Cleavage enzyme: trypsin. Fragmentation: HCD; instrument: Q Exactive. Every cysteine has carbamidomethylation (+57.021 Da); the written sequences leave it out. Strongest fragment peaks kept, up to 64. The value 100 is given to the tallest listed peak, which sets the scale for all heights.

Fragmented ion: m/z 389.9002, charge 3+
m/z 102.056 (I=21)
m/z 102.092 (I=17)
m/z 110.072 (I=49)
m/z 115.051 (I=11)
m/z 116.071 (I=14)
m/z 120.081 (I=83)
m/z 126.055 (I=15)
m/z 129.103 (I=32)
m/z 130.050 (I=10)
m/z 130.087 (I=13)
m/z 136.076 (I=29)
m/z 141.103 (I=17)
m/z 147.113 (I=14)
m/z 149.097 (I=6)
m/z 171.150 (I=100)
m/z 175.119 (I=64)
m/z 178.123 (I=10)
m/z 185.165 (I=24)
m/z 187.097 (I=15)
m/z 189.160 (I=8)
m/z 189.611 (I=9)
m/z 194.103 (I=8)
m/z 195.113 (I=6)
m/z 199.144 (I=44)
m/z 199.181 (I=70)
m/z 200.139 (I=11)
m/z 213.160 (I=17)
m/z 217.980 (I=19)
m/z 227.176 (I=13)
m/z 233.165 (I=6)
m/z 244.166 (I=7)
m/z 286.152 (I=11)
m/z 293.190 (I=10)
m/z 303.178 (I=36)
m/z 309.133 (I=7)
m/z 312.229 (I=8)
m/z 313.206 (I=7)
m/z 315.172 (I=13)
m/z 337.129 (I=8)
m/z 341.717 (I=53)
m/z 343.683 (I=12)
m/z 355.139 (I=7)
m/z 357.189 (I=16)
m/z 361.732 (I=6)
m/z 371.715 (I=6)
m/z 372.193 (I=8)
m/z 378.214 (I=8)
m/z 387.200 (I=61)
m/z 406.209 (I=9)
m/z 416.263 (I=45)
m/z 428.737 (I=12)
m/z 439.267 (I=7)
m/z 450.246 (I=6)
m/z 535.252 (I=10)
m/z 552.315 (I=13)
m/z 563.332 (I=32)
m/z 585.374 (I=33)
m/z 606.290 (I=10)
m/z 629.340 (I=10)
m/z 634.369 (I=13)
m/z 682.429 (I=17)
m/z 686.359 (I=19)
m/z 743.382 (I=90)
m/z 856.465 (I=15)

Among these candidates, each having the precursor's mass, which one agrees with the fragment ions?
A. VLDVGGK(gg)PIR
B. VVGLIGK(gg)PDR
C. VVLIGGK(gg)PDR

Best fit: C
Count the b and y ions that match: 2 for A, 8 for B and 13 for C.

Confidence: 99%
Assigned peaks: 171.150 a2+, 175.119 y1+, 194.103 y3++, 199.144 b2+, 312.229 b3+, 315.172 y4++, 343.683 y5++, 357.189 internal GGK(gg), 372.193 y6++, 387.200 y3+, 428.737 y7++, 629.340 y4+, 686.359 y5+, 743.382 y6+, 856.465 y7+